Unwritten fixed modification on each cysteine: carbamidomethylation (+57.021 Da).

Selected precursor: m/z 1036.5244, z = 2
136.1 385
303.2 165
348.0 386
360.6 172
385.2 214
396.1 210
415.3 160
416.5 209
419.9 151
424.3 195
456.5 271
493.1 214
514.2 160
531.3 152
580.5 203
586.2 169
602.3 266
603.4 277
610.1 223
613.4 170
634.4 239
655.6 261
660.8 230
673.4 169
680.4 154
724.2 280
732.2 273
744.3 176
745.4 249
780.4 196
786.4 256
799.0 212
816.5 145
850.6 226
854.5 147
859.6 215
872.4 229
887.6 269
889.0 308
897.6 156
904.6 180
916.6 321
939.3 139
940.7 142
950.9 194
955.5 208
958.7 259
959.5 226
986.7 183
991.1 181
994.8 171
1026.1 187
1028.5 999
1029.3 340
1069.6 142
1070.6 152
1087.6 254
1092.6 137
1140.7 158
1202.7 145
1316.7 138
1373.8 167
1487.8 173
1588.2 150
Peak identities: 303.2 [y2], 602.3 [y4], 816.5 [y6], 887.6 [y7], 958.7 [y8], 1087.6 [y9], 586.2 [b6], 872.4 [b9], 940.7 [y8-H2O], 1069.6 [y9-H2O], 854.5 [b9-H2O], 1028.5 [p-NH3++]
Best candidate: GALNETNGDLEAAVDWLRK (prob. 99%)
Theoretical neutral mass: 2071.0334 Da | Mass error: +0.4 ppm | Explained intensity: 23% | Bonds covered: 8 of 18 | Protein: Elongation factor Ts (tsf, A9W4G4) | Protein positions: 25-43 | Residues the ladder does not order: G1-T6, N7-D9, V14-D15, W16-L17, R18-K19

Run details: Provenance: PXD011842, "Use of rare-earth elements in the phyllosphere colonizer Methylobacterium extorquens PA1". Species sampled: Methylorubrum extorquens PA1. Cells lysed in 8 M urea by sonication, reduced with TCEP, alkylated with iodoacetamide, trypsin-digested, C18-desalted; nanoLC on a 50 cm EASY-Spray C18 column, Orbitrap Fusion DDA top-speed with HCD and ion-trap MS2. Experimental condition: strain: PA1; material: bacterial cells. Protein cleavage by trypsin. For these measurements the instrument was Orbitrap Fusion and fragmentation was done by HCD. Fragment m/z values are accurate only to about 0.5.